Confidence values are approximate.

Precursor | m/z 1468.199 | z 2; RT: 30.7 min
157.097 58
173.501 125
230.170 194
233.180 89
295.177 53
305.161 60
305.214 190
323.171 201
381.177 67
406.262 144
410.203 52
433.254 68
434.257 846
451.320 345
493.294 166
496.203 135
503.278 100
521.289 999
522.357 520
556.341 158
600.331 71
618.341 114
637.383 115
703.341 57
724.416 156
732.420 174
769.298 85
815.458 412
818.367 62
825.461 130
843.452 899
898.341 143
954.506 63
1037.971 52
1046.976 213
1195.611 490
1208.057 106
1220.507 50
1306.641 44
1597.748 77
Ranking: {"(+304.21)-ESPPQPPADDGSEEPGSETSDAK(+304.21)": "99%"}
Mods: a TMTpro tag on the N-terminus and a TMTpro tag on K23
Calculated monoisotopic mass: 2934.3864 Da
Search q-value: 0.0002
Measured neutral mass: 2934.383 Da
Stretches of unproven order: P4-Q5, P6-D10, G11-E14, P15-S17
Marked peaks: 451.320 y1, 522.357 y2, 637.383 y3, 724.416 y4, 825.461 y5, 954.506 y6, 1195.611 y9, 1597.748 y13, 1046.976 y18(2+), 1208.057 y21(2+), 434.257 b1, 521.289 b2, 618.341 b3, 843.452 b5, 1306.641 y10-H2O, 1037.971 y18-H2O(2+), 503.278 b2-H2O, 600.331 b3-H2O, 406.262 a1, 493.294 a2, 815.458 a5, 323.171 PPQ internal, 381.177 PPAD internal, 410.203 SPPQ internal, 496.203 PPADD internal, 305.214 whole tag

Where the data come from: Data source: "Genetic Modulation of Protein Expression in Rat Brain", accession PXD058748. The sample originates from Rattus norvegicus. Whole brain lysed in urea, Lys-C and trypsin digestion, 11-plex or 16-plex TMT labelling, offline basic reversed-phase fractionation, acidic LC-MS/MS on Orbitrap Fusion. Digestion of the proteins employed trypsin. Instrument: Orbitrap Fusion, HCD.